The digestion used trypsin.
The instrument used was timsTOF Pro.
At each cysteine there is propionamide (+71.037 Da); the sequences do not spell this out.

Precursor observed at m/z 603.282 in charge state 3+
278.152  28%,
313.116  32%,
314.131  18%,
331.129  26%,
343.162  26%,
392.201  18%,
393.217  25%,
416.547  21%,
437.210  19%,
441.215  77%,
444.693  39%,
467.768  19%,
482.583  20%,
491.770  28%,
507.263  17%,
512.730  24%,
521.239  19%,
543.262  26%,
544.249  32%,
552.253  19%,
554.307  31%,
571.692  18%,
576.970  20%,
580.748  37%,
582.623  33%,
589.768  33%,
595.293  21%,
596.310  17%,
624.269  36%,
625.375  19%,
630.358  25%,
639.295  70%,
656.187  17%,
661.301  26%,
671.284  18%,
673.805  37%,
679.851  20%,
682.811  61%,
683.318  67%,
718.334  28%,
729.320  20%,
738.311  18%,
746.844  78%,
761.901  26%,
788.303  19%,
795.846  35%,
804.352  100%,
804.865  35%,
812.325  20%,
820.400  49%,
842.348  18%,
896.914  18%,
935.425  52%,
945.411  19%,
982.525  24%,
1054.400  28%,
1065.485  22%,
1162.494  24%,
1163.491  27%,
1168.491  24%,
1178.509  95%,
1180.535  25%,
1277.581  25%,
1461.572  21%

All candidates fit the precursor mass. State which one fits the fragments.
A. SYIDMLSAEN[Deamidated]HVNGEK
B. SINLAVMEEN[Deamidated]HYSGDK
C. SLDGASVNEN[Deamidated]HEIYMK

Candidate C, SLDGASVNEN[Deamidated]HEIYMK.

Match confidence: strong, 95%
Fragment assignments: 278.152 [y2] | 343.162 [int VNE] | 441.215 [y3] | 554.307 [y4] | 580.748 [y9-H2O^2+] | 589.768 [y9^2+] | 639.295 [y10^2+] | 673.805 [y11-H2O^2+] | 682.811 [y11^2+] | 683.318 [y11^2+ 13C] | 718.334 [y12^2+] | 746.844 [y13^2+] | 795.846 [y14-NH3^2+] | 804.352 [y14^2+] | 820.400 [y6] | 935.425 [y7] | 1178.509 [y9] | 1277.581 [y10]